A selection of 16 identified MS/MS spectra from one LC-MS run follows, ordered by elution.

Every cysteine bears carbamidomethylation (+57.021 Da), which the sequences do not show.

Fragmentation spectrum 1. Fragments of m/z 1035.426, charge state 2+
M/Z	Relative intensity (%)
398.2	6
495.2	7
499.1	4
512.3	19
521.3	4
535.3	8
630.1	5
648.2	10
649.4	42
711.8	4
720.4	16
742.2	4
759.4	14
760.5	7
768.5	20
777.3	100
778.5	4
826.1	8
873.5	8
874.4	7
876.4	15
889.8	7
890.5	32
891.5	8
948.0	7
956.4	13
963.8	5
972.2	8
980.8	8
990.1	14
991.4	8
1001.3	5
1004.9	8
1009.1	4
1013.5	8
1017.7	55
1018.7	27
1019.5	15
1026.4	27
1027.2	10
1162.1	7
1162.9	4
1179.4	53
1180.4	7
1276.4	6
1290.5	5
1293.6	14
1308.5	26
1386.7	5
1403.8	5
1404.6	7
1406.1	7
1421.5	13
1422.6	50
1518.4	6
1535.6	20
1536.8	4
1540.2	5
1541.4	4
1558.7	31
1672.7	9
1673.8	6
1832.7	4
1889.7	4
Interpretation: TGCTDINECEIGAHNCGR[Label:13C(6)] (very high, 99%)
Modified residues: a heavy SILAC label on R18
Formula: C72[13C]6H126N28O32S3
Cleavages seen: 15 of 17
Peaks accounted for: 398.2 y3; 495.2 y4-NH3; 512.3 y4; 535.3 b5; 630.1 b6-H2O; 648.2 b6; 649.4 y5; 711.8 y12^2; 720.4 y6; 759.4 y7-H2O or y13-H2O^2; 768.5 y13^2; 777.3 y7; 778.5 y7 isotope; 826.1 y14^2; 876.4 y15^2; 890.5 y8; 956.4 y16^2; 1001.3 y9-H2O; 1026.4 p-H2O^2; 1179.4 y10; 1276.4 b11-NH3; 1290.5 y11-H2O; 1293.6 b11; 1308.5 y11; 1421.5 b13; 1422.6 y12; 1535.6 y13; 1536.8 y13 isotope; 1558.7 b14; 1672.7 b15; 1673.8 b15 isotope; 1832.7 b16; 1889.7 b17

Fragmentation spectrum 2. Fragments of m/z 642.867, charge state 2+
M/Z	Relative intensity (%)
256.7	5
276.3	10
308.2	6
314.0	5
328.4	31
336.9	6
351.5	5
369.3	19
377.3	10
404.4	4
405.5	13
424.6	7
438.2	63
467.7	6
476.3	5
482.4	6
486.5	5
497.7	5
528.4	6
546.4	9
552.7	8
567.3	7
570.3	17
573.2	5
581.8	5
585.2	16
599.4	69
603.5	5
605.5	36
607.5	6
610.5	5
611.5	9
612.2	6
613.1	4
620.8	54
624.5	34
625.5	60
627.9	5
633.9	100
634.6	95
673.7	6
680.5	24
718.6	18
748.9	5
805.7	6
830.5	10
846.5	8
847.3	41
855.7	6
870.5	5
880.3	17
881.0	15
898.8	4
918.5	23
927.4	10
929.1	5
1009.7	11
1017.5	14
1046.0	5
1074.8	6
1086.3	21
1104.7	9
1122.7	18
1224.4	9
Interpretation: R[Label:13C(6)]LEAELEAVSR[Label:13C(6)] (very high, 99%)
Modified residues: a heavy SILAC label on R1 and a heavy SILAC label on R11
Formula: C41[13C]12H93N17O19
Cleavages seen: 10 of 10
Peaks accounted for: 276.3 b2; 377.3 a3; 405.5 b3 or y7^2; 438.2 y4; 476.3 b4; 567.3 y5; 605.5 b5; 633.9 p-H2O^2; 680.5 y6; 718.6 b6; 830.5 b7-NH3; 847.3 b7; 880.3 y8; 918.5 b8; 1009.7 y9; 1017.5 b9; 1104.7 b10; 1122.7 y10

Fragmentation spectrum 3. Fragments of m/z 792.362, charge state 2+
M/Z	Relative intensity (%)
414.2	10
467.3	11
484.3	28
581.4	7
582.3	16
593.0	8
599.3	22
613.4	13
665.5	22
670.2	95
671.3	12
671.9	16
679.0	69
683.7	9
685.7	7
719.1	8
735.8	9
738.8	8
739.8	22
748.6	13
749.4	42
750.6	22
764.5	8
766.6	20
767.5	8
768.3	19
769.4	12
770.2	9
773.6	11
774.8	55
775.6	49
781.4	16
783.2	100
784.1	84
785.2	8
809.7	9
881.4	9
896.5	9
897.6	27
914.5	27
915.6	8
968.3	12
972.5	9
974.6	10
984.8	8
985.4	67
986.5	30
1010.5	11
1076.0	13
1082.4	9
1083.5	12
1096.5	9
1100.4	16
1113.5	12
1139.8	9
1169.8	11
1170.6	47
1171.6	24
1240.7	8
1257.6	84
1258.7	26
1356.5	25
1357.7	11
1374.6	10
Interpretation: INVSGQWEGECNGK[Label:13C(6)] (very high, 99%)
Modified residues: a heavy SILAC label on K14
Formula: C59[13C]6H100N20O24S
Cleavages seen: 10 of 13
Peaks accounted for: 414.2 b4; 467.3 y4-NH3; 484.3 y4; 581.4 b6-H2O; 582.3 b6-NH3; 599.3 b6; 613.4 y5; 670.2 y6; 671.3 y6 isotope; 679.0 y12^2; 735.8 y13^2; 768.3 b7-NH3; 769.4 b7-NH3 isotope; 781.4 y7-H2O; 783.2 p-H2O^2; 896.5 b8-H2O; 914.5 b8; 915.6 b8 isotope; 985.4 y8; 986.5 y8 isotope; 1082.4 b10-H2O; 1083.5 b10-NH3; 1096.5 y9-NH3; 1100.4 b10; 1113.5 y9; 1170.6 y10; 1171.6 y10 isotope; 1240.7 y11-NH3; 1257.6 y11; 1258.7 y11 isotope; 1356.5 y12; 1357.7 y12 isotope; 1374.6 b12

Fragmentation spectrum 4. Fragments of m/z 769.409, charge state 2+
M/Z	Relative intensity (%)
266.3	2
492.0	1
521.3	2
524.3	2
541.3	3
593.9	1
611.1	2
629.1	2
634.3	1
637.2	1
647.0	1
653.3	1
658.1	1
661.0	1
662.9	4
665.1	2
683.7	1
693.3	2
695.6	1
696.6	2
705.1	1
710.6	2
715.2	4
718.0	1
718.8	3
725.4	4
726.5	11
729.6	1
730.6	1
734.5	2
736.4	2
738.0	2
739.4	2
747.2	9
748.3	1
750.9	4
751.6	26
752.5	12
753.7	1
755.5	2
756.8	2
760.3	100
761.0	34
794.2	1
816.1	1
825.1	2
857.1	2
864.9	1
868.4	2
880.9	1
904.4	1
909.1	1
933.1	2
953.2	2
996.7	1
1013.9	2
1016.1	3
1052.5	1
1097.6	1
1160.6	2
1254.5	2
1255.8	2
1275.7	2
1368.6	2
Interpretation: QK[Label:13C(6)]DYETATLSEIK[Label:13C(6)] (high, 90%)
Modified residues: a heavy SILAC label on K2 and a heavy SILAC label on K13
Formula: C54[13C]12H108N16O25
Cleavages seen: 3 of 12
Peaks accounted for: 541.3 b4; 693.3 b12^2; 760.3 p-H2O^2; 868.4 y8; 1255.8 b11-NH3

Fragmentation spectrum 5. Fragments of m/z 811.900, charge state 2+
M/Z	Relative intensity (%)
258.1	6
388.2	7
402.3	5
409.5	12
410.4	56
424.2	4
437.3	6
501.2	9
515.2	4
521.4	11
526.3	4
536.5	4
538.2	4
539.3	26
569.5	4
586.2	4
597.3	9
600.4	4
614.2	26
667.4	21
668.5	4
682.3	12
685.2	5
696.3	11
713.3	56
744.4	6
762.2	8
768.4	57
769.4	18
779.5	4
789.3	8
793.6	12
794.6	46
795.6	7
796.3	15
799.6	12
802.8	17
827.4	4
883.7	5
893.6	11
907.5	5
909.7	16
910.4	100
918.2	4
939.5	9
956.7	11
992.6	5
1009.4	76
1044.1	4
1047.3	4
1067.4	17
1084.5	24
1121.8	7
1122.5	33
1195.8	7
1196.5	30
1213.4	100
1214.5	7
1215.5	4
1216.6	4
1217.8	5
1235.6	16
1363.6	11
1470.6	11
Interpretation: VCQLLVNEQEPCK[Label:13C(6)] (very high, 99%)
Modified residues: a heavy SILAC label on K13
Formula: C61[13C]6H113N19O23S2
Cleavages seen: 10 of 12
Peaks accounted for: 388.2 b3; 410.4 y3; 501.2 b4; 521.4 y4-H2O; 539.3 y4; 586.2 a5; 597.3 b5-NH3; 614.2 b5; 667.4 y5; 668.5 y5 isotope; 682.3 y11^2; 696.3 b6-NH3; 713.3 b6; 796.3 y6; 802.8 p-H2O^2; 827.4 b7; 910.4 y7; 939.5 b8-NH3; 956.7 b8; 1009.4 y8; 1067.4 b9-NH3; 1084.5 b9; 1122.5 y9; 1196.5 b10-NH3; 1213.4 b10; 1214.5 b10 isotope; 1217.8 y10-H2O; 1235.6 y10; 1363.6 y11; 1470.6 b12

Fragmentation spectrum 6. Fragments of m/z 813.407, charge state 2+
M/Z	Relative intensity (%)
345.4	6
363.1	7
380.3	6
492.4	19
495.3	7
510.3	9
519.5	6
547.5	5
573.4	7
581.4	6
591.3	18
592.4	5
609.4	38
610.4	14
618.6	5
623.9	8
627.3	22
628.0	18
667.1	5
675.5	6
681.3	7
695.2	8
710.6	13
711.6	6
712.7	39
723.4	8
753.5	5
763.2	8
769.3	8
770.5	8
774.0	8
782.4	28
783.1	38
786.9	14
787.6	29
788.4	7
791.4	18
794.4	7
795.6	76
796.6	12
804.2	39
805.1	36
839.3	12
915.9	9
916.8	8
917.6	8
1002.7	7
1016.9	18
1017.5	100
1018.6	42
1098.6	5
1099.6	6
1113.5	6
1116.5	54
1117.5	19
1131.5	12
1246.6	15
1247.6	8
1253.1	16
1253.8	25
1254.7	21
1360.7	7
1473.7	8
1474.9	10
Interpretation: TTGLHVTEYEDNLK[Label:13C(6)] (very high, 99%)
Modified residues: a heavy SILAC label on K14
Formula: C64[13C]6H110N18O26
Cleavages seen: 12 of 13
Peaks accounted for: 345.4 a4; 380.3 y3; 492.4 b5-H2O; 495.3 y4; 510.3 b5; 581.4 a6; 591.3 b6-H2O; 592.4 b6-H2O isotope; 609.4 b6; 610.4 b6 isotope; 627.3 y10^2; 710.6 b7; 711.6 b7 isotope; 712.7 y12^2; 763.2 y13^2; 769.3 y6-H2O; 770.5 y6-NH3; 787.6 y6; 788.4 y6 isotope; 804.2 p-H2O^2; 839.3 b8; 1002.7 b9; 1017.5 y8; 1018.6 y8 isotope; 1098.6 y9-H2O; 1099.6 y9-NH3; 1113.5 b10-H2O; 1116.5 y9; 1117.5 y9 isotope; 1131.5 b10; 1246.6 b11; 1247.6 b11 isotope; 1253.8 y10; 1254.7 y10 isotope; 1360.7 b12; 1473.7 b13

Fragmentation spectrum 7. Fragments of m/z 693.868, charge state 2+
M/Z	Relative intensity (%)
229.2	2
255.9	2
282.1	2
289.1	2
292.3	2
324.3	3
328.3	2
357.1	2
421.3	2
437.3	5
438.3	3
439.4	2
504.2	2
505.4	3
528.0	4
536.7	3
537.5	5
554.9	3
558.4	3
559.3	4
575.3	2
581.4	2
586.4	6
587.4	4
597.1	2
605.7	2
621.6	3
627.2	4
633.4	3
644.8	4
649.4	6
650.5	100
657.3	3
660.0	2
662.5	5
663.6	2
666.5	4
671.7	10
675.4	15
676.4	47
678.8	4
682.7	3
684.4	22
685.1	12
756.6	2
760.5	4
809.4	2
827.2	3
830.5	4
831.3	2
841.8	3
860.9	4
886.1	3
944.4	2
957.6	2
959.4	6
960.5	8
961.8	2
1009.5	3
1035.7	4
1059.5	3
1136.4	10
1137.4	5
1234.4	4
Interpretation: VDLVEAAEAHAQK[Label:13C(6)] (high, 90%)
Modified residues: a heavy SILAC label on K13
Formula: C53[13C]6H97N17O21
Cleavages seen: 4 of 12
Peaks accounted for: 328.3 b3; 627.2 b6; 685.1 p-H2O^2; 760.5 y7; 809.4 b8-H2O; 960.5 y9; 1035.7 b10; 1059.5 y10

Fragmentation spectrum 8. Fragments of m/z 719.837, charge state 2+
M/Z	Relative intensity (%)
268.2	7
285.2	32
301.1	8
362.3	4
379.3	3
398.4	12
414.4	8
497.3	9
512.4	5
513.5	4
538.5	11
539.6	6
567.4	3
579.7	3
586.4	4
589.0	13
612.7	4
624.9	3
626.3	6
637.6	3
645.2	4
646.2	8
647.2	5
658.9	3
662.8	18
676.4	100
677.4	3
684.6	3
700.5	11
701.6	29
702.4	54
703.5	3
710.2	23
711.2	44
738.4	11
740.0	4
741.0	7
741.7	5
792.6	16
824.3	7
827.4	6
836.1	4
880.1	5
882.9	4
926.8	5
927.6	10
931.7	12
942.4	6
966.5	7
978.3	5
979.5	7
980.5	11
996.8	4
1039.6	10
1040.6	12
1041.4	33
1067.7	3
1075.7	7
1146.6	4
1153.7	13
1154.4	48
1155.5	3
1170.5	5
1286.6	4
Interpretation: FHINWEDNTEK[Label:13C(6)] (very high, 99%)
Modified residues: a heavy SILAC label on K11
Formula: C58[13C]6H89N17O21
Cleavages seen: 7 of 10
Peaks accounted for: 285.2 b2; 398.4 b3; 497.3 y4; 512.4 b4; 646.2 y10^2; 711.2 p-H2O^2; 827.4 b6; 927.6 y7; 942.4 b7; 1039.6 b8-NH3; 1041.4 y8; 1154.4 y9; 1155.5 y9 isotope; 1286.6 b10

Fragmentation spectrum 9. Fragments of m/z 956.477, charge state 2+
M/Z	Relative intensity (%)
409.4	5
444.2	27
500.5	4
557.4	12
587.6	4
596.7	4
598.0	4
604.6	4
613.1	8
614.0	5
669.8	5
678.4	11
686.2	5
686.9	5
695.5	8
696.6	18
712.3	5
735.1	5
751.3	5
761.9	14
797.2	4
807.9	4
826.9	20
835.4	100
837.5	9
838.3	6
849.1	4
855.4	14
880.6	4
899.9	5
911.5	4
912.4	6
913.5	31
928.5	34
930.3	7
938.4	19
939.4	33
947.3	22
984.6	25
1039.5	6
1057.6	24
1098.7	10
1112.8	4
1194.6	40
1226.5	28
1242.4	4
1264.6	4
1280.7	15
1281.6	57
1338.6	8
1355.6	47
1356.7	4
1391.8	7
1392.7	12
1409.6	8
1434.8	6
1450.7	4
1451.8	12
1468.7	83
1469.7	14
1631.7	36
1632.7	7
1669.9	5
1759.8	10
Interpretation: IEFLQSHENQEIYQK[Label:13C(6)] (very high, 99%)
Modified residues: a heavy SILAC label on K15
Formula: C79[13C]6H128N22O28
Cleavages seen: 14 of 14
Peaks accounted for: 444.2 y3; 557.4 y4; 598.0 y9^2; 678.4 b11^2; 686.2 y5; 761.9 y12^2; 835.4 y13^2; 837.5 b7-H2O; 855.4 b7; 899.9 y14^2; 911.5 y7-NH3; 928.5 y7; 947.3 p-H2O^2; 984.6 b8; 1039.5 y8-H2O; 1057.6 y8; 1098.7 b9; 1194.6 y9; 1226.5 b10; 1264.6 y10-NH3; 1281.6 y10; 1338.6 b11-NH3; 1355.6 b11; 1356.7 b11 isotope; 1391.8 y11-H2O; 1392.7 y11-NH3; 1409.6 y11; 1450.7 b12-H2O; 1451.8 b12-NH3; 1468.7 b12; 1469.7 b12 isotope; 1631.7 b13; 1632.7 b13 isotope; 1669.9 y13; 1759.8 b14

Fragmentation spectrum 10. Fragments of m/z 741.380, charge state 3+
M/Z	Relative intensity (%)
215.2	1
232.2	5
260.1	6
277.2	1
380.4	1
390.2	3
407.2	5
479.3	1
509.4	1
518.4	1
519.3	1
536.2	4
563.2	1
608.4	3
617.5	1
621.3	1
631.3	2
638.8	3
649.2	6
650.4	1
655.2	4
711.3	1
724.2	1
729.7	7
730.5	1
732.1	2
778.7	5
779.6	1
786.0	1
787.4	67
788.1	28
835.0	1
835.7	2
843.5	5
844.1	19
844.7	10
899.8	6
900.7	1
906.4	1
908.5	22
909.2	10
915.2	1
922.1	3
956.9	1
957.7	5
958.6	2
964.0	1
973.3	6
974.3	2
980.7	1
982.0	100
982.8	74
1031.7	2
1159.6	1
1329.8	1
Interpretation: CVFELPAENAK[Label:13C(6)]PHDVEINK[Label:13C(6)] (very high, 99%)
Modified residues: a heavy SILAC label on K11 and a heavy SILAC label on K19
Formula: C85[13C]12H152N26O31S
Cleavages seen: 9 of 18
Peaks accounted for: 232.2 a2; 260.1 b2; 390.2 b3-NH3; 407.2 b3; 536.2 b4; 608.4 y5; 631.3 b5-H2O; 638.8 y11^2; 649.2 b5; 650.4 b5 isotope; 655.2 y17^3; 787.4 y14^2; 843.5 y7-NH3; 844.1 y15^2; 908.5 y16^2; 922.1 b16^2; 957.7 y8; 958.6 y8 isotope; 982.0 y17^2; 1031.7 y18^2

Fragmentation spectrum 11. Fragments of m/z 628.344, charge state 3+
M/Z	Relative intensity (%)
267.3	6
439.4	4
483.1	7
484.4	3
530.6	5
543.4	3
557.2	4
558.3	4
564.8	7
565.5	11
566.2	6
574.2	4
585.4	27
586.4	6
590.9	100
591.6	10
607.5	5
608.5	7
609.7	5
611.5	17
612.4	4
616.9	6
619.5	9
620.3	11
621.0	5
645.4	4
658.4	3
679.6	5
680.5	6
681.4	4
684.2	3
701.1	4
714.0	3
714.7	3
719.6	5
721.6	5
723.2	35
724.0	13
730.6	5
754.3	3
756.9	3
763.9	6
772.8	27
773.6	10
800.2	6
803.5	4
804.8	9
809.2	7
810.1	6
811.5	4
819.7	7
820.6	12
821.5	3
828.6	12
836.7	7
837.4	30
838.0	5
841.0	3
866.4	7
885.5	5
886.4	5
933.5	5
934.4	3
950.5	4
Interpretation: LPEVSVEPVLTVHSENK[Label:13C(6)] (very high, 99%)
Modified residues: a heavy SILAC label on K17
Formula: C77[13C]6H137N21O28
Cleavages seen: 9 of 16
Peaks accounted for: 267.3 y2; 439.4 b4; 565.5 y10^2; 590.9 y16^3; 620.3 y5; 723.2 y13^2; 754.3 b7; 772.8 y14^2; 820.6 y7; 821.5 y7 isotope; 837.4 y15^2; 885.5 y16^2; 933.5 y8; 934.4 y8 isotope; 950.5 b9

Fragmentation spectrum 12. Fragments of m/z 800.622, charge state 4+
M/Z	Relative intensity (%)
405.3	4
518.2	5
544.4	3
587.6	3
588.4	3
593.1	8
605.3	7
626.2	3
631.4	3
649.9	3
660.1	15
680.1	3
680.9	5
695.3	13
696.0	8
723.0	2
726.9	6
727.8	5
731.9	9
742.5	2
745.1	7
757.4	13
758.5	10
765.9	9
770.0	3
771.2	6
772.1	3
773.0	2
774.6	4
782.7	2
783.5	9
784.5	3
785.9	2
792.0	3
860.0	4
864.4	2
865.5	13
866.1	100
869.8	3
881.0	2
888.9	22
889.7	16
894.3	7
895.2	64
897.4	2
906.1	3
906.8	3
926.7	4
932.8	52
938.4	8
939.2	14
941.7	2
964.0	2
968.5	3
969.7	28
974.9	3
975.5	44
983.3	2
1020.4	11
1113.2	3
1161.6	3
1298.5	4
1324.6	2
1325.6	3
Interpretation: LYQLSPADSGEYVCQVAGSSHPEHEASFK[Label:13C(6)] (very high, 99%)
Modified residues: a heavy SILAC label on K29
Formula: C133[13C]6H205N37O48S
Cleavages seen: 10 of 28
Peaks accounted for: 405.3 b3; 518.2 b4; 605.3 b5; 660.1 y12^2; 695.3 y13^2; 745.1 y14^2; 783.5 b14-H2O^2; 866.1 y24^3; 888.9 y16^2; 895.2 y25^3; 906.1 b16^2; 932.8 y26^3 or b17-H2O^2; 938.4 y17^2; 975.5 b9; 1020.4 y18^2; 1113.2 y20^2; 1161.6 b11; 1324.6 b12

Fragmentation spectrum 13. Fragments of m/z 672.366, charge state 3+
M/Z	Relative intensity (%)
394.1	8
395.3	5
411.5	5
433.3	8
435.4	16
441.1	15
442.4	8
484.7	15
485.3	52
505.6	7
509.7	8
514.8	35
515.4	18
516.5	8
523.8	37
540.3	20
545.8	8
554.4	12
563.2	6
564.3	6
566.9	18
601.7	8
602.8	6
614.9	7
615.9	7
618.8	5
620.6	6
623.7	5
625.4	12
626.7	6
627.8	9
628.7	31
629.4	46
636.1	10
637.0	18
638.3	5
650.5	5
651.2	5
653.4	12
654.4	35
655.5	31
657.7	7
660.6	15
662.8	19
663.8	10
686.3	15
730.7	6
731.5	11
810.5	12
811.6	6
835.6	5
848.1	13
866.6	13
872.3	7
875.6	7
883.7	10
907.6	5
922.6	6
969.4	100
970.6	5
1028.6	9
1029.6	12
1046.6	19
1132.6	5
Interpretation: QLK[Label:13C(6)]PPAELYPEDINTFK[Label:13C(6)] (high, 90%)
Modified residues: a heavy SILAC label on K3 and a heavy SILAC label on K17
Formula: C81[13C]12H143N21O28
Cleavages seen: 4 of 16
Peaks accounted for: 433.3 b8-H2O^2; 442.4 b8^2; 485.3 y8^2; 514.8 b9-H2O^2; 515.4 y4; 516.5 y4 isotope; 523.8 b9^2; 566.9 y9^2; 628.7 y5 or b11-NH3^2; 637.0 b11^2; 883.7 b8; 969.4 y8; 1028.6 b9-H2O; 1046.6 b9; 1132.6 y9

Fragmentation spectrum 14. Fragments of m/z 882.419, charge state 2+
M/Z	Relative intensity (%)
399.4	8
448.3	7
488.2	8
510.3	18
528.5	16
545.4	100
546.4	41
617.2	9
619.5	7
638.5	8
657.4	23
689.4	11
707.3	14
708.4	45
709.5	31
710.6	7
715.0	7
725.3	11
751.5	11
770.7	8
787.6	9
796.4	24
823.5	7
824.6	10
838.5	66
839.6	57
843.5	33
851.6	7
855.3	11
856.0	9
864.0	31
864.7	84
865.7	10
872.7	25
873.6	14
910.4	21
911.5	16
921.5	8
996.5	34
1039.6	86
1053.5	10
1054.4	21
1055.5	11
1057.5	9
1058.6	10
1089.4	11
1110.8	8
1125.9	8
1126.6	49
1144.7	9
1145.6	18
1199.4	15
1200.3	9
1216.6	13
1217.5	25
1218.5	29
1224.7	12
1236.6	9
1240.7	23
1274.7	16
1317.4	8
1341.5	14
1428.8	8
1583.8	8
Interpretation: ATYSTNSPVWEEAFR[Label:13C(6)] (very high, 99%)
Modified residues: a heavy SILAC label on R15
Formula: C73[13C]6H112N20O26
Cleavages seen: 10 of 14
Peaks accounted for: 399.4 y3; 510.3 y4-H2O; 528.5 y4; 638.5 b6; 657.4 y5; 707.3 b7-H2O; 715.0 y12^2; 725.3 b7; 787.6 y13-H2O^2; 796.4 y13^2; 843.5 y6; 921.5 b9; 1039.6 y8; 1126.6 y9; 1236.6 b11; 1240.7 y10; 1428.8 y12; 1583.8 b14

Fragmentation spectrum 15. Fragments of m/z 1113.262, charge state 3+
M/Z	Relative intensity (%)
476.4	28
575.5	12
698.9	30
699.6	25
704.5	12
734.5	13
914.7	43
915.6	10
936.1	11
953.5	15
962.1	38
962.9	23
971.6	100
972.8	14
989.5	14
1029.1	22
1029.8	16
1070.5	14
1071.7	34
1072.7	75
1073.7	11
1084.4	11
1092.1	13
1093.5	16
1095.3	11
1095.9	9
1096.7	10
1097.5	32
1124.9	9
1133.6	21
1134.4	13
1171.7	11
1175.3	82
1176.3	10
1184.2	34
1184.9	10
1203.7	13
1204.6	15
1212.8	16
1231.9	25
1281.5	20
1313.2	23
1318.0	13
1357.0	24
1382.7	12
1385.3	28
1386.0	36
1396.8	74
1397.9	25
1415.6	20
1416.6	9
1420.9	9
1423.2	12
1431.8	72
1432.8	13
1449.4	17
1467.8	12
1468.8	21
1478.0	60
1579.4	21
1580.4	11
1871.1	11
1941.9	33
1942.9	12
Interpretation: GVNIGGAGSYIYEK[Label:13C(6)]PQTEAPQVTGPIEVPVVR[Label:13C(6)] (very high, 99%)
Modified residues: a heavy SILAC label on K14 and a heavy SILAC label on R32
Formula: C137[13C]12H237N39O47
Cleavages seen: 21 of 31
Peaks accounted for: 476.4 y4; 575.5 y5; 698.9 y13^2; 704.5 y6; 734.5 y14^2; 914.7 y8; 915.6 y8 isotope; 936.1 b18^2; 962.1 y18^2; 971.6 y9; 972.8 y9 isotope; 989.5 b11; 1029.1 y19^2; 1072.7 y10; 1073.7 y10 isotope; 1084.4 b21^2; 1093.5 y20^2; 1133.6 b22^2; 1171.7 y11; 1175.3 y21^2; 1184.2 b23^2; 1203.7 b24-H2O^2; 1212.8 b24^2; 1231.9 y22^2; 1281.5 b13; 1313.2 y23^2; 1318.0 b26^2; 1357.0 y24^2; 1385.3 y25^2; 1396.8 y13; 1397.9 y13 isotope; 1415.6 b14; 1416.6 b14 isotope; 1420.9 y26^2; 1431.8 b28^2; 1449.4 y27^2; 1467.8 y14; 1468.8 y28-H2O^2; 1478.0 y28^2; 1579.4 b31^2; 1871.1 b18; 1941.9 b19; 1942.9 b19 isotope

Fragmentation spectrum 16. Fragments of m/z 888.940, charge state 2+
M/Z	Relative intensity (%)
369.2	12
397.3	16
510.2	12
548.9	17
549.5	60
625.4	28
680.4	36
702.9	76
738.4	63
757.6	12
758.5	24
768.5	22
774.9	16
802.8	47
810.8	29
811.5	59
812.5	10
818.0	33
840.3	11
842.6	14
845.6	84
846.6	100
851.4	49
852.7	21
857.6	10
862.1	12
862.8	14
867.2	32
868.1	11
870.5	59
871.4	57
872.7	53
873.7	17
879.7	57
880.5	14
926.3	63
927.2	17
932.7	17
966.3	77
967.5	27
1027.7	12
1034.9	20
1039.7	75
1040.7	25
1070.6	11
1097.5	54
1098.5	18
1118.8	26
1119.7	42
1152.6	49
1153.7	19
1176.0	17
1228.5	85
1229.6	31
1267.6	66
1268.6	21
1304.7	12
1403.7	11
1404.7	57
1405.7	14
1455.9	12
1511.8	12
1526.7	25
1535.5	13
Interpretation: AAVMHDILDMMPEGIK[Label:13C(6)] (very high, 99%)
Modified residues: a heavy SILAC label on K16
Formula: C70[13C]6H127N19O23S3
Cleavages seen: 11 of 15
Peaks accounted for: 510.2 b5; 549.5 y5 or b10^2; 625.4 b6 or y11-H2O^2; 680.4 y6; 702.9 y12^2; 738.4 b7; 768.5 y13^2; 811.5 y7; 812.5 y7 isotope; 818.0 y14^2; 851.4 b8; 879.7 p-H2O^2; 926.3 y8; 927.2 y8 isotope; 966.3 b9; 967.5 b9 isotope; 1039.7 y9; 1040.7 y9 isotope; 1097.5 b10; 1098.5 b10 isotope; 1152.6 y10; 1153.7 y10 isotope; 1228.5 b11; 1229.6 b11 isotope; 1267.6 y11; 1268.6 y11 isotope; 1404.7 y12; 1405.7 y12 isotope; 1511.8 b14; 1535.5 y13

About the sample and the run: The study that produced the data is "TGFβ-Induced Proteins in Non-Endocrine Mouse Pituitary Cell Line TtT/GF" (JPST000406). The sample was obtained from Mus musculus. The study asks which proteins are induced by TGFβ in the mouse pituitary cell line TtT/GF, which has folliculostellate and pericyte-like properties. SILAC was used: vehicle-treated cells in light medium were mixed with heavy-labelled cells treated with TGFβ or with the TGFβ receptor I inhibitor SB431542, in three experiments, with fractionated samples measured twice. Sample details: strain: TtT/GF; material: cultured cells; silac mix: vehicle (light) and TGFβ (heavy); fraction: fraction 5. Digestion was done with trypsin. Instrument for these spectra: LTQ Orbitrap. Expect fragment mass errors of up to 0.5 m/z.